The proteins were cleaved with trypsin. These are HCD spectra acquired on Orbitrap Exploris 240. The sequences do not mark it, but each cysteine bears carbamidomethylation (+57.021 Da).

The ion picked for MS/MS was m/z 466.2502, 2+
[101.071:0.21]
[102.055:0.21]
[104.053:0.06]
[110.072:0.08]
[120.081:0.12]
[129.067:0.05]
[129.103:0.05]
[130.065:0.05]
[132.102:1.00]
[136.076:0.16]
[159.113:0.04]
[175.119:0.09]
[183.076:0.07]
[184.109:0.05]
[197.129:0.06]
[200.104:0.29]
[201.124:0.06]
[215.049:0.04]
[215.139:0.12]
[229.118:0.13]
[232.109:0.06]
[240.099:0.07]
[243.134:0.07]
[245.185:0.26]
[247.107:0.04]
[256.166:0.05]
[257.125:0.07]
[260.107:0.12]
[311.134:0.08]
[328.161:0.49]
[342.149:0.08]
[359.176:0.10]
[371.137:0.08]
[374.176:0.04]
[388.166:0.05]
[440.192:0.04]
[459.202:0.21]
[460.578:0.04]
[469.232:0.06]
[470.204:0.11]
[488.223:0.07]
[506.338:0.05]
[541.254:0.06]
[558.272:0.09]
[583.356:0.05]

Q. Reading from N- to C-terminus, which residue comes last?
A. Leucine or isoleucine, i.e. L/I.

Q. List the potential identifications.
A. AQQMVEIL
Confidence: 0.99

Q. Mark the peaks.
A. 132.10: y1 +L, 245.19: y2 +I, 200.10: b2 +AQ, 328.16: b3 +Q, 459.20: b4 +M, 558.27: b5 +V, 183.08: b2-NH3, 311.13: b3-NH3, 541.25: b5-NH3, 201.12: VE-CO internal, 215.14: EI-CO internal, 229.12: VE internal, 243.13: EI internal, 257.13: QQ internal, 260.11: QM internal, 359.18: QMV internal, 388.17: QQM internal, 101.07: immonium Q, 102.06: immonium E, 104.05: immonium M

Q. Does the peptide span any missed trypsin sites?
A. None.